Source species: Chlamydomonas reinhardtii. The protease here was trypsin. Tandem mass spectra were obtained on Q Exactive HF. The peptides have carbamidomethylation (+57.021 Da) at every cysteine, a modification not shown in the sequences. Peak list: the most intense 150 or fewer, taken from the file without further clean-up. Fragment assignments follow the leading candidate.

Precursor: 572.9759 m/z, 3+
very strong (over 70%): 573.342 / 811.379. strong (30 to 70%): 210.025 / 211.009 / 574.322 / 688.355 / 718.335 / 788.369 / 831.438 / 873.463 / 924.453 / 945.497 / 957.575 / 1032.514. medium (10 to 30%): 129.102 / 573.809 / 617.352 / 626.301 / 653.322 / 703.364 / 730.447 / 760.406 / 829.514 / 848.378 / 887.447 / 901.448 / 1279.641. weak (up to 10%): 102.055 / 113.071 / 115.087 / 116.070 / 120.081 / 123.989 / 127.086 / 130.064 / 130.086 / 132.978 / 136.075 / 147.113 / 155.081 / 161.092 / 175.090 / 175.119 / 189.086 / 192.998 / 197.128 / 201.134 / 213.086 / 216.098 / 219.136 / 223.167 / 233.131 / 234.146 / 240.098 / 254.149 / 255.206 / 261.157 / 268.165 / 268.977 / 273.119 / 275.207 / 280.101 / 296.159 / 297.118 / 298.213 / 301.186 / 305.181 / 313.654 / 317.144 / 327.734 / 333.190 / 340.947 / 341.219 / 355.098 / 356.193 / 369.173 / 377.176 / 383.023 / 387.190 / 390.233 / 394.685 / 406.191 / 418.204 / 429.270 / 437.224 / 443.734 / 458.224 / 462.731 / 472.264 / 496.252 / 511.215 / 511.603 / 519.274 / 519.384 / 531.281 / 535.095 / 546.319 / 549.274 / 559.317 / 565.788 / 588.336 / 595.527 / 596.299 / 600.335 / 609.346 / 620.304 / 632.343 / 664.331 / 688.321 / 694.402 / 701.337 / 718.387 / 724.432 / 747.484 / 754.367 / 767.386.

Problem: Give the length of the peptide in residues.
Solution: Its length is 17 residues.

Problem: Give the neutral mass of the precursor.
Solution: The expression (m/z − 1.00728) × 3 evaluates to 1715.906 Da.

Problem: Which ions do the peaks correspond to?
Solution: 175.119 (y1 +R), 418.204 (y3 +QD), 626.301 (y5 +HA), 313.654 (y5^2+), 754.367 (y6 +Q), 811.379 (y7 +G), 406.191 (y7^2+), 924.453 (y8 +I), 462.731 (y8^2+), 519.274 (y9^2+ +L), 1279.641 (y12 +GAN), 718.387 (y14^2+ +GV), 511.603 (y15^3+ +P), 273.119 (y2-NH3), 369.173 (y6-NH3^2+), 254.149 (int. PGV), 341.219 (int. NLI), 356.193 (int. GANL), 496.252 (int. PGVGAN)

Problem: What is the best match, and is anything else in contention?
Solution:
- IAPGVGANLIGQHAQDR (prob. 99%)